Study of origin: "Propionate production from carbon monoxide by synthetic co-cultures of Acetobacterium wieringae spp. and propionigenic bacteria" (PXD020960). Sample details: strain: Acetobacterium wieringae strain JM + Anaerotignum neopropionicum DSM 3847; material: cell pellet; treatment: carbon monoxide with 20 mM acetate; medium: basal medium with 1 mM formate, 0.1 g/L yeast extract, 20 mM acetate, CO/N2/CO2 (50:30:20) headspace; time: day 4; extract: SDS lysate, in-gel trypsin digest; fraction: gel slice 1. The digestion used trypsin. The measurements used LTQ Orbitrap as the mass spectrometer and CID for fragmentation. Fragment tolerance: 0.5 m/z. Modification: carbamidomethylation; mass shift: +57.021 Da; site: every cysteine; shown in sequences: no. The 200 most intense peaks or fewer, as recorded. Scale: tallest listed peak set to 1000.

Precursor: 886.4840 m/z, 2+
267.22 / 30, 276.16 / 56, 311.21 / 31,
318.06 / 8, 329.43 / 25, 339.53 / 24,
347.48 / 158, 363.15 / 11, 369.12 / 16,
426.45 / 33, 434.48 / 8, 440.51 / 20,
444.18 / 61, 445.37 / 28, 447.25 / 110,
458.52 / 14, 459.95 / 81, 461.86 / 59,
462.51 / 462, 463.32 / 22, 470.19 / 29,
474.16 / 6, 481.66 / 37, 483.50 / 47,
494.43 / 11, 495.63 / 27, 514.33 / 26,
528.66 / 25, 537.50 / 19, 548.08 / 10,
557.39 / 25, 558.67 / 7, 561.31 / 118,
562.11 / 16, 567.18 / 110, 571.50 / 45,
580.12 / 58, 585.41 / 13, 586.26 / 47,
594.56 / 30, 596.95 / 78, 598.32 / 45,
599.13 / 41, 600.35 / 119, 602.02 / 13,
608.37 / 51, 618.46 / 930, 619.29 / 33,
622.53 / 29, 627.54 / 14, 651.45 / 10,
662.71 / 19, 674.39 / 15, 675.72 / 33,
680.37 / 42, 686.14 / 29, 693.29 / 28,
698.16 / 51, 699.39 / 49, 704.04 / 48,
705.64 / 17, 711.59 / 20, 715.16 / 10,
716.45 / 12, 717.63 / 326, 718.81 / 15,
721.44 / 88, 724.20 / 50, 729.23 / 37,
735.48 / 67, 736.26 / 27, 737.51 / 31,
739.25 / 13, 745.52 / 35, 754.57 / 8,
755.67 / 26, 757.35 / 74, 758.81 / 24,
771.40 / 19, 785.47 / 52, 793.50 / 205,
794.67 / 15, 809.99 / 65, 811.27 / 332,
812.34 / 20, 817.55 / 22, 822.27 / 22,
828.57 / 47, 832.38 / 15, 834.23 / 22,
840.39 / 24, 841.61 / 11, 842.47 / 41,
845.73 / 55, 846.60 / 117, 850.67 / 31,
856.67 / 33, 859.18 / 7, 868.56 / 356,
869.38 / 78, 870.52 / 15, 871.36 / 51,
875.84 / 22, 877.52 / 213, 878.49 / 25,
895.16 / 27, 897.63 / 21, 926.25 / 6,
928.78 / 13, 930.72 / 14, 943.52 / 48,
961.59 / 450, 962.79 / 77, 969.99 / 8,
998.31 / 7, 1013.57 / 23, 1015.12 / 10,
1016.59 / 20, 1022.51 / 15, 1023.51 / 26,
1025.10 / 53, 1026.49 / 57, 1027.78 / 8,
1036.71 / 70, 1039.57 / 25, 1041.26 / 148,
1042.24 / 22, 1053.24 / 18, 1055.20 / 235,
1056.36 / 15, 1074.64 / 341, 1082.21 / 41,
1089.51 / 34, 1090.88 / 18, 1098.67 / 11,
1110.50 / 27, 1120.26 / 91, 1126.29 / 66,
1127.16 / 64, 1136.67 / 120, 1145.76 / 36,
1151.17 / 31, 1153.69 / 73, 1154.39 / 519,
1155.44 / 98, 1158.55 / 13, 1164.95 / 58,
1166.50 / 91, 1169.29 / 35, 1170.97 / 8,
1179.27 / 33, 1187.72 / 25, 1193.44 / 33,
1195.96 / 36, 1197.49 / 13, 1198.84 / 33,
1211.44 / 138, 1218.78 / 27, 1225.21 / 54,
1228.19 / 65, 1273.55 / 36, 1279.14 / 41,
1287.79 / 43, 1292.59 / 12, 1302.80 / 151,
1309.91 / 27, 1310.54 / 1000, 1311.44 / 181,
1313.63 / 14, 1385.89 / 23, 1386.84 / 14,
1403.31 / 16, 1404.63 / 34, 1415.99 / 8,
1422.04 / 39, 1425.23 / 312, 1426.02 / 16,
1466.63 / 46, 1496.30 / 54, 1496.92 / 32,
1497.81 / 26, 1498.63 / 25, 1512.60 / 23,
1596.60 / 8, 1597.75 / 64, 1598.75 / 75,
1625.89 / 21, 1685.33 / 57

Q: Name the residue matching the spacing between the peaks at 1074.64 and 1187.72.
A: It works out to 113.08, which fits leucine or isoleucine (L/I) (residue mass 113.08).

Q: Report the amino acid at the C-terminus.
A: Arginine, i.e. R.

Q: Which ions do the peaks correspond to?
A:
ion	m/z
y2 +TR	276.16
y3 +A	347.48
y4 +D	462.51
y5 +V	561.31
y6 +G	618.46
y7 +V	717.63
y8 +E	846.60
y9 +D	961.59
y10 +I	1074.64
y11 +L	1187.72
y12 +D	1302.80
b13	1310.54
b15 +DA	1496.92
y6-18	600.35
y8-18	828.57
y9-18	943.52
y13-18	1385.89
b6-18	567.18
b8-18	793.50
b11-18	1136.67
a6	557.39
parent-18(2+)	877.52
y4 13C	463.32
y5 13C	562.11
y6 13C	619.29
y7 13C	718.81
b8-18 13C	794.67
b13 13C	1311.44
b15 13C	1497.81

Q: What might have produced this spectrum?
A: AIALTDLIDEVGVDATR [fairly high]

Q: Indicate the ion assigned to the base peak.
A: For m/z 1310.54, the assignment is b13: the first 13 residues (AIALTDLIDEVGV), charge 1+.

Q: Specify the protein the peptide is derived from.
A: Arginine--tRNA ligase (argS, A0A1F2PLS1, Acetobacterium wieringae), residues 394 to 410.

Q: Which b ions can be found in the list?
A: b13 and b15.